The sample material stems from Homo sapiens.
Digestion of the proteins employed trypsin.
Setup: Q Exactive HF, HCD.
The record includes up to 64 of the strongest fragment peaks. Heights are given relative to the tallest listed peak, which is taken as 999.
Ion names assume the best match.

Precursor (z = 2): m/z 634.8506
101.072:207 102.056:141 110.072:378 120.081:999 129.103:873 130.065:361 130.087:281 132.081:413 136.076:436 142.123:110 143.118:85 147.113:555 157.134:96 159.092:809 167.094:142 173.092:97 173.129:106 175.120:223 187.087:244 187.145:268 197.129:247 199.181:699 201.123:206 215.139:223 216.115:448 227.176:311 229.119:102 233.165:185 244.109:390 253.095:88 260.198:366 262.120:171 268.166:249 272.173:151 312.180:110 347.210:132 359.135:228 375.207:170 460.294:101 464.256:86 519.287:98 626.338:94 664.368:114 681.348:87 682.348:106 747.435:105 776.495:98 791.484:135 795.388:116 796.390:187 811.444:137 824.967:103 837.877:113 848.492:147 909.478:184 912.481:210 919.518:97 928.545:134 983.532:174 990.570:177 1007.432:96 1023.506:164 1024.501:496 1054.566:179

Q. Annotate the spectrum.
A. 147.113 (y1+); 260.198 (y2+); 464.256 (y4+); 664.368 (y6+); 811.444 (y7+); 912.481 (y8+); 983.532 (y9+); 1054.566 (y10+); 215.139 (b2+); 129.103 (y1-H2O+); 130.087 (y1-NH3+); 848.492 (y8-CH4SO+); 990.570 (y10-CH4SO+); 197.129 (b2-H2O+); 268.166 (b3-H2O+); 187.145 (a2+); 626.338 (parent-NH3++); 120.081 (imm(F))

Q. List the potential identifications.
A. LTAATFTVM(+15.99)GLK
Posterior probability: 0.99

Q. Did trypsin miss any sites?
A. No site was missed.

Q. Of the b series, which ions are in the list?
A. b2.

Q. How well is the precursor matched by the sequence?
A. By calculation the m/z is 634.8496, which means an error of +1.6 ppm.